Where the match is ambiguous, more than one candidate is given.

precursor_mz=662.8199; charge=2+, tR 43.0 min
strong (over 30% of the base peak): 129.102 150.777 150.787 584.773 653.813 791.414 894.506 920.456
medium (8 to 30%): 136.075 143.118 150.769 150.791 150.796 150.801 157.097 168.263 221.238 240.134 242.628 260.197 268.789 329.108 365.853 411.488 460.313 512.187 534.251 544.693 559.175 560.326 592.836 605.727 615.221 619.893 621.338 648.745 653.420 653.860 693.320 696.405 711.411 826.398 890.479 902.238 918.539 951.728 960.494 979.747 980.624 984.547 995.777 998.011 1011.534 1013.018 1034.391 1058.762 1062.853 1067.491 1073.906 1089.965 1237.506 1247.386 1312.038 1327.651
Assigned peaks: 129.10 (a2), 157.10 (b2), 240.13 (b3-H2O), 260.20 (y2), 460.31 (y4), 534.25 (y9^2+), 584.77 (y10^2+), 653.81 (p-H2O^2+), 791.41 (y7), 920.46 (y8), 1067.49 (y9)
Interpretation: GVTM(ox)EDSETVIK (0.99)
Mods: oxidation on M4; Chemical formula: C54H93N13O23S; Bond coverage: 6 of 11; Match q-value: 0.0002; Residues whose order the peaks leave open: G1-V2, D6-E8, T9-V10, I11-K12

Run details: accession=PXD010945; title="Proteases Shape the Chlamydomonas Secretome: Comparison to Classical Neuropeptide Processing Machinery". The sample comes from Chlamydomonas reinhardtii. Experimental condition: material: soluble secretome of mating gametes; extract: SDS-PAGE gel slice, tryptic digest. The protein sample was treated with trypsin for digestion. Tandem mass spectra were obtained on Orbitrap Fusion.